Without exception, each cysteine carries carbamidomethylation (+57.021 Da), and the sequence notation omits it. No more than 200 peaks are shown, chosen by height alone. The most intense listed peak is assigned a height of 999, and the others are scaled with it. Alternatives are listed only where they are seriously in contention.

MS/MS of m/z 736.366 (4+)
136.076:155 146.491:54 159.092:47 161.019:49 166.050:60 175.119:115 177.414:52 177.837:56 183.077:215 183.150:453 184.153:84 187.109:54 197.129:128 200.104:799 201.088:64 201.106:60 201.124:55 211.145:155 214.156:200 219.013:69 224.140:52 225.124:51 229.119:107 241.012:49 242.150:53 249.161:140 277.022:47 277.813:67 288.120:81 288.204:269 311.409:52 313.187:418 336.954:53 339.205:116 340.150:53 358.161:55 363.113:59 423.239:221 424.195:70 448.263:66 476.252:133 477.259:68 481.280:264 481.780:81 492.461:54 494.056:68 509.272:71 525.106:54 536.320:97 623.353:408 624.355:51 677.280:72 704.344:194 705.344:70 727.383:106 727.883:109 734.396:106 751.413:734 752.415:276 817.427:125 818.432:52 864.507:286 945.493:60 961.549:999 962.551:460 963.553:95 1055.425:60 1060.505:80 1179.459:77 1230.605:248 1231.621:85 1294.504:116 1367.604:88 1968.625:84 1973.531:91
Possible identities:
* AQLYIDCDKMESAELDVPIQSIFTR, probability 0.90
Monoisotopic mass: 2941.4201 Da; Share of listed intensity explained: 69%; Bonds covered: 11 of 24; Protein: Thrombospondin-1 (Thbs1, P35441); Protein's organism: Mus musculus
Fragment annotation: 136.076 Y immonium; 175.119 y_1; 183.077 b_2-NH3; 183.150 int. PI-CO; 184.153 int. PI-CO M+1; 197.129 int. VP; 200.104 b_2; 201.088 int. AE; 201.106 b_2 M+1; 201.124 int. SI; 211.145 int. PI; 214.156 int. QL-CO; 229.119 int. ID; 242.150 int. QL; 288.120 int. ESA; 313.187 b_3; 339.205 int. PIQ; 340.150 int. ELD-H2O; 358.161 int. ELD; 423.239 y_3; 476.252 b_4; 477.259 b_4 M+1; 481.280 y_8++; 481.780 y_8++ M+1; 536.320 y_4; 623.353 y_5; 624.355 y_5 M+1; 751.413 y_6; 752.415 y_6 M+1; 864.507 y_7; 961.549 y_8; 962.551 y_8 M+1; 963.553 y_8 M+2; 1367.604 b_11

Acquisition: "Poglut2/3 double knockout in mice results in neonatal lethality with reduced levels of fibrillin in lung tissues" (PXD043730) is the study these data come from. Taxonomy: Mus musculus. Proteins were subjected to digestion with trypsin. The instrument was Q Exactive, and the fragmentation method was HCD.